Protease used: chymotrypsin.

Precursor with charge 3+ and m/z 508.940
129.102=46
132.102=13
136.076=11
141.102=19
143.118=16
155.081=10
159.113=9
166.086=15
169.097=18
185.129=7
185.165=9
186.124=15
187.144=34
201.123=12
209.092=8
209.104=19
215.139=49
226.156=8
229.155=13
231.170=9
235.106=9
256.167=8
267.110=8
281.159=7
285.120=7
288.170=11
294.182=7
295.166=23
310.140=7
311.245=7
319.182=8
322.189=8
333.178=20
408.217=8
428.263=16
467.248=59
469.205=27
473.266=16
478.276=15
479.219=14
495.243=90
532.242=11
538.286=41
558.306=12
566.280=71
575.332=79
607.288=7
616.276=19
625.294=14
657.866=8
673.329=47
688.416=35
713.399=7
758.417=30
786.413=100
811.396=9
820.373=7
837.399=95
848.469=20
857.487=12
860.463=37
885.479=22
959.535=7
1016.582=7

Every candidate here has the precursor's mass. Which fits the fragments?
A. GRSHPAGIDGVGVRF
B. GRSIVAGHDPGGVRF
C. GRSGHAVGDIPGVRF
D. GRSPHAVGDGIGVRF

Answer: C
The matched b and y ions number 3 for A, 3 for B, 12 for C and 3 for D.

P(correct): 0.99
Marked peaks:
mz,ion
786.413,y7-NH3
837.399,b9
495.243,b5
575.332,y5
566.280,b6
467.248,a5
538.286,a6
860.463,y8
688.416,y6
333.178,b7^2
209.104,HA internal
166.086,y1
478.276,y4
558.306,y5-NH3
288.170,y5^2
155.081,PG internal
322.189,y2
959.535,y9
820.373,b9-NH3